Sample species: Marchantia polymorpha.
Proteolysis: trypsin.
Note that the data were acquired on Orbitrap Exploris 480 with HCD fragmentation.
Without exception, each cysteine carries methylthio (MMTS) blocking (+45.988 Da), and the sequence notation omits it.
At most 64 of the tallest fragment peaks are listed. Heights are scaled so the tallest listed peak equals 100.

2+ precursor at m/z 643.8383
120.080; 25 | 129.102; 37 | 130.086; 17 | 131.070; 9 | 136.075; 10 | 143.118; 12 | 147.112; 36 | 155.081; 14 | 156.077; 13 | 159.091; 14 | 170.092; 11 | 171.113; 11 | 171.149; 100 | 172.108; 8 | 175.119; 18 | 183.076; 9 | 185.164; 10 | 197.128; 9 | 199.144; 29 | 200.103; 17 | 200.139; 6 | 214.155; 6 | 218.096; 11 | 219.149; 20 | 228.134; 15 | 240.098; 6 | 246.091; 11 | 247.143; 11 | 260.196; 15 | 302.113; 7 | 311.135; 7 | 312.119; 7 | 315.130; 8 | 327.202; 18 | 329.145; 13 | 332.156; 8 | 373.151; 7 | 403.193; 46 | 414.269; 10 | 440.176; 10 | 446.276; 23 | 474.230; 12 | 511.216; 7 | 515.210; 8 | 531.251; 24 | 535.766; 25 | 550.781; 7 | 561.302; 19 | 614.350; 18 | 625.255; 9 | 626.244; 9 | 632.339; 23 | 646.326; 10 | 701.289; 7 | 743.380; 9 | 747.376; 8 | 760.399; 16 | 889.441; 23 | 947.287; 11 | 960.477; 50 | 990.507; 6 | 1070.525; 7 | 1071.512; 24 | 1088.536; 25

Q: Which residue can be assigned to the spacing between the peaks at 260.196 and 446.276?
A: The observed gap, 186.080, agrees with the residue mass of tryptophan (W), 186.079.

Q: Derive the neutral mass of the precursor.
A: Using (m/z − 1.00728) × 2, the mass is 1285.662 Da.

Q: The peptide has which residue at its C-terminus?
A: K, lysine.

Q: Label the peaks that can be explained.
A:
129.102,y1-H2O
130.086,y1-NH3
147.112,y1
159.091,imm(W)
171.149,a2
172.108,int(QA-CO)
199.144,b2
200.103,int(QA)
200.139,int(VQ-CO)
228.134,int(VQ)
260.196,y2
302.113,int(DW)
311.135,int(QAE-H2O)
315.130,int(QAD)
327.202,b3
329.145,int(QAE)
373.151,int(ADW)
446.276,y3
535.766,y9-H2O++
561.302,y4
632.339,y5
760.399,y6
889.441,y7
960.477,y8
1070.525,y9-H2O
1071.512,y9-NH3
1088.536,y9

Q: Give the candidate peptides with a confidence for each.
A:
1. VVQAEQADWIK - near certain

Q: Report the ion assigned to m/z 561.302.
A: mz=561.302; ion=y4; description=the last 4 residues (DWIK), charge 1+

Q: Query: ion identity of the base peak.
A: The peak at m/z 171.149 comes from a2, that is, the first 2 residues (VV), charge 1+, minus CO.